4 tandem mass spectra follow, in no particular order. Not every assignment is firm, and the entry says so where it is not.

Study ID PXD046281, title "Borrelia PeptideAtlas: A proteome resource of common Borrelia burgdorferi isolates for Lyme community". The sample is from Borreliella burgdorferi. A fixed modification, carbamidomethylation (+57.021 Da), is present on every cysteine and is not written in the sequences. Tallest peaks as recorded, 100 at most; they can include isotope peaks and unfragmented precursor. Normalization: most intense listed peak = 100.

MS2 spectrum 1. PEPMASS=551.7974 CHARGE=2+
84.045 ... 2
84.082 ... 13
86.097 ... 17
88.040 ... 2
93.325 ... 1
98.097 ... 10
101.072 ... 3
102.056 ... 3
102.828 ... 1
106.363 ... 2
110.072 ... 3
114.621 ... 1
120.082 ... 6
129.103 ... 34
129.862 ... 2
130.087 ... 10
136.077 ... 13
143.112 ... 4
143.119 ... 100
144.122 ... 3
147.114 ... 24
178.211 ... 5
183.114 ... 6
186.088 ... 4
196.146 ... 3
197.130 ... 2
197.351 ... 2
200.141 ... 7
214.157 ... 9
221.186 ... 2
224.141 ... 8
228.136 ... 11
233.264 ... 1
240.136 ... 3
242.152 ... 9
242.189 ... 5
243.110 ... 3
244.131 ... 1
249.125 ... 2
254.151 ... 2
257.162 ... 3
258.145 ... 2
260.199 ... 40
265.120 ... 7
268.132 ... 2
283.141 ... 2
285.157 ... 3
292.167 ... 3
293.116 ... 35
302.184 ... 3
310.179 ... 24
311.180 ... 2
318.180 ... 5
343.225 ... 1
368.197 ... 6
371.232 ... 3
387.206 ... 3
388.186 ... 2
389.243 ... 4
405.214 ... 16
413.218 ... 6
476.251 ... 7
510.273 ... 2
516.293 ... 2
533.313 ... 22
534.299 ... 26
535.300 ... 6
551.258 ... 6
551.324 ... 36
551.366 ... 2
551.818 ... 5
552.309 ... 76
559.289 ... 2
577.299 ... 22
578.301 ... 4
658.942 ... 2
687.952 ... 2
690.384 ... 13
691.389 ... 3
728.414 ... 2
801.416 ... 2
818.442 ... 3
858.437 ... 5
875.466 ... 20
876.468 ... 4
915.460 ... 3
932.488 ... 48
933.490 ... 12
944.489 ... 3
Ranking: {"[+42.0106]-KFSKIM[+15.9949]YK": "strong"}
Modifications: acetylation on the N-terminus and oxidation on M6
Measured neutral mass: 1101.580 Da
Ions assigned: [(84.082, "imm. K-NH3"), (86.097, "imm. L/I"), (120.082, "imm. F"), (129.103, "y(1)-H2O"), (130.087, "y(1)-NH3"), (136.077, "imm. Y"), (143.119, "a(1)"), (144.122, "a(1) iso1"), (147.114, "y(1)"), (242.189, "int KI"), (292.167, "y(2)-H2O"), (310.179, "y(2)"), (311.180, "y(2) iso1"), (318.180, "b(2)"), (387.206, "b(3)-H2O"), (388.186, "b(3)-NH3"), (405.214, "b(3)"), (476.251, "int SKIM[+15.9949]"), (516.293, "b(4)-NH3"), (533.313, "b(4)"), (915.460, "y(7)-NH3"), (932.488, "y(7)"), (933.490, "y(7) iso1")]

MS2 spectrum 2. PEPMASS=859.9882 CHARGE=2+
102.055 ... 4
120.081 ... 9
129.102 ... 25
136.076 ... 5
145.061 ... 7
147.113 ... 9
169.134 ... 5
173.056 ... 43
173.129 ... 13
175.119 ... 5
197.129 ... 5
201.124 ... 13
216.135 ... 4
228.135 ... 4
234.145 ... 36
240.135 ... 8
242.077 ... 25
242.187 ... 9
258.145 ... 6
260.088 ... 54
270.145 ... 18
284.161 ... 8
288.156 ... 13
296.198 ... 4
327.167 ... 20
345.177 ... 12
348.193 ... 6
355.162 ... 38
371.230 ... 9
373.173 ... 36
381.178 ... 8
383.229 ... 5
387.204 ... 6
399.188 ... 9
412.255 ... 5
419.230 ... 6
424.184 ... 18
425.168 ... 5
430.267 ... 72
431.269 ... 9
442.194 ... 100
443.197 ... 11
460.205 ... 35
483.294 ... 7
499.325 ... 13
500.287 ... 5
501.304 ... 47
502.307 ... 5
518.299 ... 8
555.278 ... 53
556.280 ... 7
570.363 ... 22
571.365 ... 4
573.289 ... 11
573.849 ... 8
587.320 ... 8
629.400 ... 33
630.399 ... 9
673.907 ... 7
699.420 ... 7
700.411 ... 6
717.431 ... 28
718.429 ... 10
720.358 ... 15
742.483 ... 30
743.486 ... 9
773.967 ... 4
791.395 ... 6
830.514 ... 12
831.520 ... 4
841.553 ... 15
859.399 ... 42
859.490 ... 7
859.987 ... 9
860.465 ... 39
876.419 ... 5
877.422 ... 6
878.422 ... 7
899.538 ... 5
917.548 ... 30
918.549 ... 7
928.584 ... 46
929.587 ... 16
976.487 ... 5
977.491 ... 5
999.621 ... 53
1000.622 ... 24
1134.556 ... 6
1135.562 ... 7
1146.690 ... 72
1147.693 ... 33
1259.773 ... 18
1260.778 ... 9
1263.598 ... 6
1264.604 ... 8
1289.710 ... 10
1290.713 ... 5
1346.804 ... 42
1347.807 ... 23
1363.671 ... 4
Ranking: {"[+42.0106]-ESISLFASVLKAPVSK isolated at M+1": "very strong"}
Modifications: acetylation on the N-terminus
Measured neutral mass: 1717.962 Da (M+1 peak)
Ions assigned: [(102.055, "imm. E"), (120.081, "imm. F"), (129.102, "y(1)-H2O"), (147.113, "y(1)"), (216.135, "y(2)-H2O"), (234.145, "y(2)"), (240.135, "int ASV-H2O"), (258.145, "int ASV"), (270.145, "int SIS-H2O"), (284.161, "int PVS"), (288.156, "int SIS"), (348.193, "int SLF"), (371.230, "int ASVL"), (412.255, "y(4)-H2O"), (419.230, "int SLFA"), (430.267, "y(4)"), (431.269, "y(4) iso1"), (483.294, "y(5)-H2O"), (501.304, "y(5)"), (502.307, "y(5) iso1"), (573.849, "y(11)^2"), (629.400, "y(6)"), (630.399, "y(6) iso1"), (673.907, "y(13)^2"), (742.483, "y(7)"), (743.486, "y(7) iso1"), (773.967, "y(15)^2"), (841.553, "y(8)"), (859.490, "parent^2"), (859.987, "parent^2 iso1"), (928.584, "y(9)"), (929.587, "y(9) iso1"), (999.621, "y(10)"), (1000.622, "y(10) iso1"), (1146.690, "y(11)"), (1147.693, "y(11) iso1"), (1259.773, "y(12)"), (1260.778, "y(12) iso1"), (1346.804, "y(13)"), (1347.807, "y(13) iso1")]

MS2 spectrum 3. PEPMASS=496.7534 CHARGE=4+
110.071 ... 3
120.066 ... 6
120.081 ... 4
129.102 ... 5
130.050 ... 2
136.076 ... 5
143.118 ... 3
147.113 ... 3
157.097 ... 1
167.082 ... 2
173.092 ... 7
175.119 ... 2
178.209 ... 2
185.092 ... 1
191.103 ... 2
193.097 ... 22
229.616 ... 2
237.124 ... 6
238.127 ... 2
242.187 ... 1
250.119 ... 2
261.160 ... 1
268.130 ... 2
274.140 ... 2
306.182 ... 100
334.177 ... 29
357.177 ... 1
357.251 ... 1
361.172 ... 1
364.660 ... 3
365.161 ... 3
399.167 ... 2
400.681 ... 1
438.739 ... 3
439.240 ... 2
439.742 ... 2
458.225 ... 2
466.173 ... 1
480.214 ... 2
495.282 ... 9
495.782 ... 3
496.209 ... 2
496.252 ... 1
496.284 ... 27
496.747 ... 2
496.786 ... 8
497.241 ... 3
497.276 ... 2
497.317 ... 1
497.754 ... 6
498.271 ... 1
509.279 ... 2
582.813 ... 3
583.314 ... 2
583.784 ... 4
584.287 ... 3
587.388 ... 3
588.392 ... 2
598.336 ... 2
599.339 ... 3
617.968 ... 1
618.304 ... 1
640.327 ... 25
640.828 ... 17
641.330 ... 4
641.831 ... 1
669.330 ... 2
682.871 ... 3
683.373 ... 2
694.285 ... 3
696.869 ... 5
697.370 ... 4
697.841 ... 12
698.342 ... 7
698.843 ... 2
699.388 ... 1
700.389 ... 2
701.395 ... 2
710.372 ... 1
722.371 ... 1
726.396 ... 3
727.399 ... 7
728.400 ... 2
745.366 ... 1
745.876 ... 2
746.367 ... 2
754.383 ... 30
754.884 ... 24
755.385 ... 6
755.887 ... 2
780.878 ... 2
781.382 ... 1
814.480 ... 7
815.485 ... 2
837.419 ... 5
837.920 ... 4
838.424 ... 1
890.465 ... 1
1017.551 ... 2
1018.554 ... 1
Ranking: no peptide assigned
Measured neutral mass: 1982.984 Da

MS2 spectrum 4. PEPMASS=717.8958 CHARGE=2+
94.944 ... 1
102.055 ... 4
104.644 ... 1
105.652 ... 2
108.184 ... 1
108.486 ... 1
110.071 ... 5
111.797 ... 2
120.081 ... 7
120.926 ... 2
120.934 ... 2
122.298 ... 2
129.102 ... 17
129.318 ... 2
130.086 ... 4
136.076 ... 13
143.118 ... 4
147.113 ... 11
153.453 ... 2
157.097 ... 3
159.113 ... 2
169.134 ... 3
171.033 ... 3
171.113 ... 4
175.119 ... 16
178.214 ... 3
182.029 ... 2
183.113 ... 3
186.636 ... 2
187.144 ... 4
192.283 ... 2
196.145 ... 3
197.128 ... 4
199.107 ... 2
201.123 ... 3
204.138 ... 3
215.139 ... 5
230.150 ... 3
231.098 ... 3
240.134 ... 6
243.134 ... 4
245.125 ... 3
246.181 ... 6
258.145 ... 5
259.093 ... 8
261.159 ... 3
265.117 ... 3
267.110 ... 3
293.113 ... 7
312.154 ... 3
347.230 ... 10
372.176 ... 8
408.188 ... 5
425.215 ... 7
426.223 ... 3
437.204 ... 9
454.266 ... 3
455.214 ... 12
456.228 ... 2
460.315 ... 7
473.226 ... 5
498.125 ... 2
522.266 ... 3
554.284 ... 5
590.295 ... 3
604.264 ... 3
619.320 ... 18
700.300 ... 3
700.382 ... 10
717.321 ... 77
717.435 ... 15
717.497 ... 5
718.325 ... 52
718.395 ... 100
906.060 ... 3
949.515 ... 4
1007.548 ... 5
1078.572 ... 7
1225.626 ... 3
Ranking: none found
Measured neutral mass: 1433.777 Da